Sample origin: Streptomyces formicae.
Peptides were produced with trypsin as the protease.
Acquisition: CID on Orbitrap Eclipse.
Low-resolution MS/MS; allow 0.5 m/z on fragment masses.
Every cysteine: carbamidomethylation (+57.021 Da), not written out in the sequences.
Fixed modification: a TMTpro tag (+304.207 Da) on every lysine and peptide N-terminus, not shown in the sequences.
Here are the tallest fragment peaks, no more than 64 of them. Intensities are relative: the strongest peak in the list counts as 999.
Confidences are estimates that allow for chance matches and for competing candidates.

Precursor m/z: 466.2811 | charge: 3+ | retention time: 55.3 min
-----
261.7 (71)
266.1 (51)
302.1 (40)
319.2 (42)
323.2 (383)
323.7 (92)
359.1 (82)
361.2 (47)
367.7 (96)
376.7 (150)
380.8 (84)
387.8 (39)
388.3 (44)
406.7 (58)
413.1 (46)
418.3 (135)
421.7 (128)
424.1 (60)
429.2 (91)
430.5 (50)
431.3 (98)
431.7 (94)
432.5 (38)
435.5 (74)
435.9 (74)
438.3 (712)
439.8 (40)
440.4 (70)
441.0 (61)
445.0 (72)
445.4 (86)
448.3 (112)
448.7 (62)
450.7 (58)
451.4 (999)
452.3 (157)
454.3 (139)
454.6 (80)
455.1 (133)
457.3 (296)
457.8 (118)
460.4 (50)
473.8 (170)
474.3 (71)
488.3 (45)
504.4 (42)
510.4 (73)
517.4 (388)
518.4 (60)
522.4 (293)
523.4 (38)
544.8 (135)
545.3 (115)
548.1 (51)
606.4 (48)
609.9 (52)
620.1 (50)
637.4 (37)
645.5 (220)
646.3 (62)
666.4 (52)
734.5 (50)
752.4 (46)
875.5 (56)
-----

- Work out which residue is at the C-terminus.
  K, that is, lysine.

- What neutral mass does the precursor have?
  With 1.00728 as the proton mass, (m/z − 1.00728) × 3 = 1395.821 Da.

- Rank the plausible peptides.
  LVQDDAK
Confidence: 99%

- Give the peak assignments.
  323.2 b3^2+; 376.7 y4^2+; 380.8 b4^2+; 418.3 b1; 429.2 b5-H2O^2+; 438.3 b5^2+; 441.0 y5^2+; 451.4 y1; 452.3 y1 isotope; 473.8 b6^2+; 504.4 y2-H2O; 517.4 b2; 518.4 b2 isotope; 522.4 y2; 523.4 y2 isotope; 637.4 y3; 645.5 b3; 646.3 b3 isotope; 752.4 y4; 875.5 b5

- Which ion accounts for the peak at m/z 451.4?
  You are looking at y1 at m/z 451.4, which corresponds to the last residue (K), charge 1+.

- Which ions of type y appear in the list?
  y1, y2, y3, y4 and y5.

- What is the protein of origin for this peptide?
  Serine hydroxymethyltransferase (glyA, A0A291QG22), residues 300 to 306.